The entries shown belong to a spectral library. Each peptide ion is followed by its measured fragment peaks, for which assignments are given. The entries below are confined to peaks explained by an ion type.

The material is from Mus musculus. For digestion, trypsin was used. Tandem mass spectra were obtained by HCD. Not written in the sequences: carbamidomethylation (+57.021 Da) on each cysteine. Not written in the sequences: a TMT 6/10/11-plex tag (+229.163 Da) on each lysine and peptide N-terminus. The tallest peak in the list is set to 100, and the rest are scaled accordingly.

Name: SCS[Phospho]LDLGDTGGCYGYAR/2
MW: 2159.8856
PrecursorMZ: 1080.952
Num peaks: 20
112.087 9 imm(R-NH3)
133.043 5 imm(C(cam))
136.076 31 imm(Y)
158.093 6 y1-NH3
175.120 50 y1
229.130 8 y2-NH3
230.171 100 tag ion
289.208 20 a1
317.203 30 b1
392.194 7 y3-NH3
449.241 5 a2
466.243 8 y4
477.234 9 b2
546.256 22 b3-H3PO4
659.342 7 b4-H3PO4
774.368 30 b5-H3PO4
1004.427 32 y9
1059.500 6 b8-H3PO4
1176.469 9 y11
1289.554 8 y12
P(correct): 99%

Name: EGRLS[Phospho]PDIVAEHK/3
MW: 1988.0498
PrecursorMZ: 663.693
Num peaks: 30
102.056 6 imm(E)
110.072 28 imm(H)
213.088 8 internal-PD
230.171 56 tag ion
257.171 12 y2++
286.672 44 b3++
312.688 3 y3-H2O++
326.171 3 internal-PDI
357.212 8 y4++
359.214 6 b1
376.276 44 y1
377.725 100 b5-H3PO4++
483.765 71 b7-H3PO4++
513.337 41 y2
532.755 23 b7++
540.309 16 b8-H3PO4++
555.310 7 b3-NH3
589.840 12 b9-H3PO4++
624.370 3 y3-H2O
631.033 49 precursor-H3PO4+++
642.380 15 y3
689.880 9 b11-H3PO4++
713.416 31 y4
754.443 10 b5-H3PO4
766.938 6 y12-H3PO4++
812.484 17 y5
925.571 15 y6
966.523 9 b7-H3PO4
1137.648 12 y8
1378.754 3 b11-H3PO4
P(correct): 99%

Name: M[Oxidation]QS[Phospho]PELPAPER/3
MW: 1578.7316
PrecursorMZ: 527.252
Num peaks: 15
112.088 8 imm(R-NH3)
157.109 3 y1-H2O
158.093 8 y1-NH3
175.120 100 y1
230.171 3 tag ion
285.157 2 y5++
377.207 2 b1
384.188 5 y3-NH3
401.215 5 y3
441.267 1 b2-CH4SO
472.253 3 y4
569.306 14 y5
574.286 3 b3-H3PO4
682.389 1 y6
800.382 1 b5-H3PO4
P(correct): 99%

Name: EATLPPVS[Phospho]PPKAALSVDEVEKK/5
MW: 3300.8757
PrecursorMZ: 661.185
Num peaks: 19
230.171 61 tag ion
359.214 9 b1
376.276 11 y1
430.251 28 b2
431.794 7 y3++
481.327 9 y4++
503.303 7 a3
513.289 28 b3-H2O
531.299 99 b3
545.849 9 y5++
603.362 32 y6++
616.387 10 a4
626.374 11 b4-H2O
644.382 100 b4
652.895 9 y7++
696.406 8 y8++
733.449 26 y14+++
733.788 49 y14+++ M+1
752.955 11 y9++
P(correct): 98%